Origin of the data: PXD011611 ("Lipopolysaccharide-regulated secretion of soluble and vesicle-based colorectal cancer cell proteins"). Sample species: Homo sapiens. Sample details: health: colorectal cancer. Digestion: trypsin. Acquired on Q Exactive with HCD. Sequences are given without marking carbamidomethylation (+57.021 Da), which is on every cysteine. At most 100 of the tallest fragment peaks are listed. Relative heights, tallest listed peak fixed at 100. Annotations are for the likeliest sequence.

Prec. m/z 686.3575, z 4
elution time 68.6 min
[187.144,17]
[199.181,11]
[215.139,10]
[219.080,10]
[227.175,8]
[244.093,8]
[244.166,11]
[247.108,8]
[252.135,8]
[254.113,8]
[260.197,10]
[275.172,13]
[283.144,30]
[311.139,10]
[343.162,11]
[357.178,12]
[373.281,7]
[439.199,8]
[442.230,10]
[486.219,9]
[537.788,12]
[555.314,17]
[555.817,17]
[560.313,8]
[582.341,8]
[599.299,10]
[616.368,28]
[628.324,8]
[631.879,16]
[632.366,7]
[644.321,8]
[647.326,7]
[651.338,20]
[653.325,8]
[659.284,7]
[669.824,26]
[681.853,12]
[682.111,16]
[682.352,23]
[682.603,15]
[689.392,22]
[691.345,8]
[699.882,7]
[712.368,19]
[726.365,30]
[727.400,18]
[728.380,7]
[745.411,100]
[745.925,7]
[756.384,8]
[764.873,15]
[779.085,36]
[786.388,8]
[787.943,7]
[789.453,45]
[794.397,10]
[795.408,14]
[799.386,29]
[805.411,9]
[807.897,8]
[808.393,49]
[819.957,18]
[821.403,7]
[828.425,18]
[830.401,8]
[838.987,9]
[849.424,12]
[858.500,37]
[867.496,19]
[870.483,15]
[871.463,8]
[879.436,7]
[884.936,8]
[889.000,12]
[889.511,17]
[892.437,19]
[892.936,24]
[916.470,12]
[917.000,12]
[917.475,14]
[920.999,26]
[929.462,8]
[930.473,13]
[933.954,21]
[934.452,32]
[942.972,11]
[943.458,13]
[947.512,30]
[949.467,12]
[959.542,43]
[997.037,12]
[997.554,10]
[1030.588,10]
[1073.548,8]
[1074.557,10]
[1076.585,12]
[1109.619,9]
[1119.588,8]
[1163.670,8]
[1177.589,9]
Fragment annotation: y2 +IK at 260.197, y3 +L at 373.281, y3^2+ at 187.144, y5 +NE at 616.368, y6 +E at 745.411, y7 +I at 858.500, y8 +T at 959.542, y9 +A at 1030.588, y16^2+ at 917.000, b2 +FY at 311.139, b3 +Q at 439.199, b6 +DLK at 795.408, b11^2+ at 691.345, b12^2+ +F at 764.873, b13^2+ +S at 808.393, b15^2+ +PA at 892.437, b16^2+ +T at 942.972, y6-18 at 727.400, y6-17 at 728.380, y10-18 at 1109.619, y10-18^2+ at 555.314, b13-18^2+ at 799.386, b16-18^2+ at 933.954, b16-17^2+ at 934.452, a2 at 283.144, precursor-18^4+ at 681.853, internal QDL at 357.178, internal IENE at 486.219, y10-18^2+ M+1 at 555.817, b15^2+ M+1 at 892.936
Leading candidate: FYQDLKDRDVTFSPATIENELIK (99%)
PTMs: none
Elemental formula: C124H192N30O40
Monoisotopic mass: 2741.3912 Da
Explained intensity: 41%
Bond coverage: 14 of 22
Protein match: Mesencephalic astrocyte-derived neurotrophic factor (MANF, P55145)
Protein positions: 40-62
Precursor neutral mass: 2741.401 Da
Order taken from the database: F1-Y2, D4-K6, R8-T11, N19-E20, I22-K23